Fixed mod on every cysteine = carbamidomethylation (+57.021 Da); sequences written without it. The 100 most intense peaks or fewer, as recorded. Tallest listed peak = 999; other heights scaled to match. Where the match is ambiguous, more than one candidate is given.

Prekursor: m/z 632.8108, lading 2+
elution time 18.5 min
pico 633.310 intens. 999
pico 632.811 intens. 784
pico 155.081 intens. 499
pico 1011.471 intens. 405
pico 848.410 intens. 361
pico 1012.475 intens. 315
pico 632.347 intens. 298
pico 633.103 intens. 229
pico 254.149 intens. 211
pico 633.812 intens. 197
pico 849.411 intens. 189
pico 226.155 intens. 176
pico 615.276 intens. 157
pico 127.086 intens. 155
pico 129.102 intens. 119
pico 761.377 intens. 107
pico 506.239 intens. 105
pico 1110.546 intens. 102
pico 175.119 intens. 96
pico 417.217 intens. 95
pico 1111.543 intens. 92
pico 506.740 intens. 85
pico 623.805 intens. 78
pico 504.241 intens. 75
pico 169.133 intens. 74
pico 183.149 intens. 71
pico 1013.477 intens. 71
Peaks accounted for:
175.119	y1
848.410	y7
1011.471	y8
506.239	y8²⁺
1110.546	y9
155.081	b2
254.149	b3
417.217	b4
504.241	b5
761.377	b7
615.276	y5-H2O
127.086	a2
226.155	a3
623.805	parent-H2O²⁺
632.811	parent²⁺
506.740	y8²⁺+i
633.310	parent²⁺+i
633.812	parent²⁺+2i
849.411	y7+i
1012.475	y8+i
1013.477	y8+2i
1111.543	y9+i
Assignment: GPVYSKEEAER (very strong)
Theoretical neutral mass: 1263.6095 Da
Measured neutral mass: 1263.607 Da
Cleavage: one end was not made by the enzyme

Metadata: The sample was digested using trypsin. The data come from Orbitrap Astral.